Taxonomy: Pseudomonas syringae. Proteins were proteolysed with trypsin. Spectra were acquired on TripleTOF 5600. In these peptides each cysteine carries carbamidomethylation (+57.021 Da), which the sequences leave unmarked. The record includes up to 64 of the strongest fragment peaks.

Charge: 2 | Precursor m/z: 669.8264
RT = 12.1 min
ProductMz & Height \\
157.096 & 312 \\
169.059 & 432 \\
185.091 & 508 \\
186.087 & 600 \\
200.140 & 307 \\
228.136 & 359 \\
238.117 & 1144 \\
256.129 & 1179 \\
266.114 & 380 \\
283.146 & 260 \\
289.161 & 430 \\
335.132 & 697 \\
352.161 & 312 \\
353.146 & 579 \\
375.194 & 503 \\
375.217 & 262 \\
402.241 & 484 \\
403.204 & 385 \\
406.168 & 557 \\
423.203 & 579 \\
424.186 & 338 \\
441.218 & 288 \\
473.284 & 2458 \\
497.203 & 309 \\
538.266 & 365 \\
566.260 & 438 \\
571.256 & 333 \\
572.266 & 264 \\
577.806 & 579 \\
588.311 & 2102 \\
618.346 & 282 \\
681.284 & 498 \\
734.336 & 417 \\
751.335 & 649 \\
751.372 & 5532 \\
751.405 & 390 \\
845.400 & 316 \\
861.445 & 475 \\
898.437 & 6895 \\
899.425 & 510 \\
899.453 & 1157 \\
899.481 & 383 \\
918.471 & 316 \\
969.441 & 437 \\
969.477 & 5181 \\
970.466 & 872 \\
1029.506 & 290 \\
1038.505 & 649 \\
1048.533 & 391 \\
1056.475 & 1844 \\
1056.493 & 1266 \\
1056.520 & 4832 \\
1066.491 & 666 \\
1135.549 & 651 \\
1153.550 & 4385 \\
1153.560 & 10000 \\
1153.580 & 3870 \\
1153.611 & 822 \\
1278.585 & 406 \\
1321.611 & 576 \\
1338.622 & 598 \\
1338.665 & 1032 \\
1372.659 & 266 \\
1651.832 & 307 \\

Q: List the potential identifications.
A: ANPSAFYDALNR (99%)

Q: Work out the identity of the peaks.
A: 289.161 [y2] | 402.241 [y3] | 473.284 [y4] | 588.311 [y5] | 751.372 [y6] | 898.437 [y7] | 969.477 [y8] | 1056.520 [y9] | 1153.560 [y10] | 186.087 [b2] | 751.335 [b7] | 734.336 [y6-NH3] | 1038.505 [y9-H2O] | 1135.549 [y10-H2O] | 169.059 [b2-NH3] | 266.114 [b3-NH3] | 352.161 [b4-H2O] | 353.146 [b4-NH3] | 423.203 [b5-H2O] | 424.186 [b5-NH3] | 571.256 [b6-NH3] | 157.096 [int(PS-CO)] | 185.091 [int(PS)] | 238.117 [int(PSA-H2O)] | 256.129 [int(PSA)] | 497.203 [int(AFYD)] | 566.260 [int(PSAFY)] | 681.284 [int(PSAFYD)]

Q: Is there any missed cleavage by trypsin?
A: Count: 0.